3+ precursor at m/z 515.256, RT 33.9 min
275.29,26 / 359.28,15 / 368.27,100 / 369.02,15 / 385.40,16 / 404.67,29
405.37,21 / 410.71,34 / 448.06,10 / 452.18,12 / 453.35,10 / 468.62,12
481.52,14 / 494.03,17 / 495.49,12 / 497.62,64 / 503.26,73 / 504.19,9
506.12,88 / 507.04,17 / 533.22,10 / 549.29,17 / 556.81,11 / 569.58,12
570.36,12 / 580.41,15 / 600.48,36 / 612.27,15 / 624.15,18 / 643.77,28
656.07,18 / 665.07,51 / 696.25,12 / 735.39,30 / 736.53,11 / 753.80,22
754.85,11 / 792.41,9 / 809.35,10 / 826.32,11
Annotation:
368.27 y7^2
405.37 b7^2
506.12 y9^2
533.22 b5
549.29 y5-H2O
556.81 y10^2
600.48 y11^2
665.07 y12^2
696.25 b6
735.39 y7
736.53 y7 isotope
809.35 b7
Plausible peptides:
1. TNESTYIPAGTPHR - highly likely
Elemental formula: C66H102N20O23 | Calculated mass: 1542.7427 Da | Explained intensity: 42% | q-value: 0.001 | Neutral mass: 1542.746 Da | Stretches of unproven order: T1-N2, P8-R14

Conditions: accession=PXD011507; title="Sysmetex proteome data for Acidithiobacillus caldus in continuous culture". Sample organism: Acidithiobacillus caldus. Conditions of this sample: strain: DSM 8584; genome: GCF_000175575.2; setting: axenic continuous culture, 38 °C; medium: Mackintosh basal salt medium with 5 mM potassium tetrathionate, pH 2.0. Enzyme: trypsin. Instrument: LTQ Orbitrap Elite; fragmentation: CID. Expect fragment mass errors of up to 0.5 m/z.